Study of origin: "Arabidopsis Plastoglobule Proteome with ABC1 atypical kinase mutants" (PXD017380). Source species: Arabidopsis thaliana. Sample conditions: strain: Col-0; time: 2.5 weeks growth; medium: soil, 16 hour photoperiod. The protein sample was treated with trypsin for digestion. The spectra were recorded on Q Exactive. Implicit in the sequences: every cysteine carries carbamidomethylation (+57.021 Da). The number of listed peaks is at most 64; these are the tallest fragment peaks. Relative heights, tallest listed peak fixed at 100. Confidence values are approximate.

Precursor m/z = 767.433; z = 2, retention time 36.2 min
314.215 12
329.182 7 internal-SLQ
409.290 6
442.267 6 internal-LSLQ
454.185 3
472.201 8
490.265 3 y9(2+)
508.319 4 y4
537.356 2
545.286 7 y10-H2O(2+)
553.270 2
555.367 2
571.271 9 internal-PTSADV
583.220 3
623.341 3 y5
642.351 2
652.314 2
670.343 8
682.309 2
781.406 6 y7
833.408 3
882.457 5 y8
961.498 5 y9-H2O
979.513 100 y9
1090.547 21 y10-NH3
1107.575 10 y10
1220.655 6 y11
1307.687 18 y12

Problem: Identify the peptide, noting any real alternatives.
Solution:
* LLSLQPTSADVVYK (almost certain, 99%)

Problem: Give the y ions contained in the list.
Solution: y4, y5, y7, y8, y9, y10, y11 and y12.

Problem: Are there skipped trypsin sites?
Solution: None were missed.

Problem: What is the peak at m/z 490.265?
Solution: m/z 490.265 is labelled y9(2+), which refers to the last 9 residues (PTSADVVYK), charge 2+.

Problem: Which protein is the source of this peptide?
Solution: Alpha-glucan water dikinase 1, chloroplastic (GWD1, Q9SAC6), residues 1035 to 1048; it is shared, with other genes numbering 3.